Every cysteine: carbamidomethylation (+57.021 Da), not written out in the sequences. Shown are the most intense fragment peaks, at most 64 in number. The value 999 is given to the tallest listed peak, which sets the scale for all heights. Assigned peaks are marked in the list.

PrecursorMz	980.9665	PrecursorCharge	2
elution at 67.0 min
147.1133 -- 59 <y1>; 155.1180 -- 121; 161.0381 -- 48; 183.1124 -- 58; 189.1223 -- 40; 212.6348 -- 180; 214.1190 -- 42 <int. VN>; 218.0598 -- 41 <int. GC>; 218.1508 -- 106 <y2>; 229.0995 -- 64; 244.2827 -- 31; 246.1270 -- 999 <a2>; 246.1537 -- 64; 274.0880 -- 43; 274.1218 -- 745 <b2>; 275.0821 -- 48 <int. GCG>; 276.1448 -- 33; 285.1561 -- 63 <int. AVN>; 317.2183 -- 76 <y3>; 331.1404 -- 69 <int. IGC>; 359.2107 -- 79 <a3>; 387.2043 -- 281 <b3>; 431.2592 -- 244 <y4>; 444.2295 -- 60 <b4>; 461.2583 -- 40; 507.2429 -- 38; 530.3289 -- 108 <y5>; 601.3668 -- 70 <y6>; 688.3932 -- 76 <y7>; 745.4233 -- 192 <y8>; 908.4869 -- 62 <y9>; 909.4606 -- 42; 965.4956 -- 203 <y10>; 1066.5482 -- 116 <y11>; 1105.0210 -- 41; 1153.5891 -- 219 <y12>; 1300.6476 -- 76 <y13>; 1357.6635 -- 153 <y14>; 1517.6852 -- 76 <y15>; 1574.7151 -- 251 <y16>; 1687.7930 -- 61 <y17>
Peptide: CLIGCGFSTGYGSAVNVAK
Reliability: high, 99%
PTMs: only the fixed ones; Calculated mass: 1959.9183 Da; Intensity explained: 84%; Backbone bonds with an ion: 17 of 18; Order not fixed by the main ion series: C1-L2

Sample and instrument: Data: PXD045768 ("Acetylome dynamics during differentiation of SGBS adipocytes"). The origin of the sample is Homo sapiens. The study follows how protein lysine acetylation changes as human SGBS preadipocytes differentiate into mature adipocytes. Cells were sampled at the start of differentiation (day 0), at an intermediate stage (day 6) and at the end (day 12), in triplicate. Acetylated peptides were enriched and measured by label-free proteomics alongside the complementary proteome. Cleavage enzyme: trypsin. These spectra were measured on Q Exactive HF.